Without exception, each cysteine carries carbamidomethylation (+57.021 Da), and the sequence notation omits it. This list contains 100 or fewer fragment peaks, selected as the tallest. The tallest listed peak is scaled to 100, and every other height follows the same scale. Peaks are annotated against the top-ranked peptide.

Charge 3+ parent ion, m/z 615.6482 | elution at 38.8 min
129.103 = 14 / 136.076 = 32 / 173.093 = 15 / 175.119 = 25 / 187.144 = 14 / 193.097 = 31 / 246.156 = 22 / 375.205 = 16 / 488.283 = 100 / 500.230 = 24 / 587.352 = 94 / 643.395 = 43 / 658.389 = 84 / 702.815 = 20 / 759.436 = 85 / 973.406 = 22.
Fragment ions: immonium Y = 136.076 | internal TA = 173.093 | y1 = 175.119 | a2 = 193.097 | y2 = 246.156 | y3 = 375.205 | y4 = 488.283 | b5 = 500.230 | y5 = 587.352 | y6 = 658.389 | y7 = 759.436 | b9 = 973.406
Interpretation: GYAAHEQDTLTAVIEAR (0.99)
Mods: none
Calculated monoisotopic mass: 1843.9064 Da
Precursor mass error: +8.8 ppm
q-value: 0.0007
Order taken from the database: G1-H5, E6-T9

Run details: Proteins were cut into peptides with trypsin. The instrument was Q Exactive.